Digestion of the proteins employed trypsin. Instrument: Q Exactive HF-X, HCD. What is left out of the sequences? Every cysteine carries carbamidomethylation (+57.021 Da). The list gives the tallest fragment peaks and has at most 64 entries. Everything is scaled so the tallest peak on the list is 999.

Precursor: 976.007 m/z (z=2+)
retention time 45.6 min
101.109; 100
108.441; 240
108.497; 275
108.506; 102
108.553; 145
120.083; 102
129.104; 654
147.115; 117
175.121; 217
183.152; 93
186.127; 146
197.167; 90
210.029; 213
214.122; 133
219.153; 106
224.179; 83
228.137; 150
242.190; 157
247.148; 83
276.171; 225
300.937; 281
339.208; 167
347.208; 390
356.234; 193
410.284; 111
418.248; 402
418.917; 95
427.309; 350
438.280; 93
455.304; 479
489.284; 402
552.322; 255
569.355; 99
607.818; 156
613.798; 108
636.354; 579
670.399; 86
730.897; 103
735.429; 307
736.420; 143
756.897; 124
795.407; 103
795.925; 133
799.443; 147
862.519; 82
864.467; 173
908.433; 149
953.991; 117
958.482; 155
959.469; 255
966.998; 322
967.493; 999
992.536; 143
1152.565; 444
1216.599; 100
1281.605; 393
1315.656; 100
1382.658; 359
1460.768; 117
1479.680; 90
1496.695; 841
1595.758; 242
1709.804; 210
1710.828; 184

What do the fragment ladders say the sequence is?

The 2+ precursor at m/z 976.007 corresponds to a neutral mass of 1949.999 Da.

y ladder, starting at 19.018 for water plus a proton, read from the C-terminus:
y1 175.121: +156.103 = R
y2 276.171: +101.050 = T
y3 347.208: +71.037 = A
y4 418.248: +71.040 = A
y5 489.284: +71.036 = A
y6 636.354: +147.070 = F
y7 735.429: +99.075 = V
y8 864.467: +129.038 = E
y9 992.536: +128.069 = Q
y10 1152.565: +160.029 = C(+57.02)
y11 1281.605: +129.040 = E
y12 1382.658: +101.053 = T
y13 1496.695: +114.037 = N
y14 1595.758: +99.063 = V
y15 1709.804: +114.046 = N
Final y -> MH+: 241.20 = an unassigned stretch

b series read N-terminus first; origin at a proton (1.007):
b2 242.190: +241.183 = a gap, perhaps K + L/I
b3 356.234: +114.044 = N
b4 455.304: +99.070 = V
b5 569.355: +114.051 = N
b6 670.399: +101.044 = T
b7 799.443: +129.044 = E
b8 959.469: +160.026 = C(+57.02)
b? 1315.656: +356.187 = an unassigned stretch

Partial sequence: <gap 241.183>NVNTECQEVFAAATR.

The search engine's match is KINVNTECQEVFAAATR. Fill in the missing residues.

KI accounts for the 241.183 gap (calc. 241.179).
The peptide's calculated mass is 1949.963 Da.

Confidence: firm, 99%
Fragment assignments: 101.109 = a1 | 120.083 = imm F | 175.121 = y1 | 186.127 = int(NV-CO) | 214.122 = int(NV) | 219.153 = int(VF-CO) | 224.179 = b2-H2O | 228.137 = int(IN) | 242.190 = b2 | 247.148 = int(VF) | 276.171 = y2 | 339.208 = b3-NH3 | 347.208 = y3 | 356.234 = b3 | 418.248 = y4 | 427.309 = a4 | 438.280 = b4-NH3 | 455.304 = b4 | 489.284 = y5 | 552.322 = b5-NH3 | 569.355 = b5 | 636.354 = y6 | 670.399 = b6 | 735.429 = y7 | 799.443 = b7 | 864.467 = y8 | 959.469 = b8 | 966.998 = precursor-H2O++ | 967.493 = precursor-NH3++ | 992.536 = y9 | 1152.565 = y10 | 1281.605 = y11 | 1315.656 = b11 | 1382.658 = y12 | 1479.680 = y13-NH3 | 1496.695 = y13 | 1595.758 = y14 | 1709.804 = y15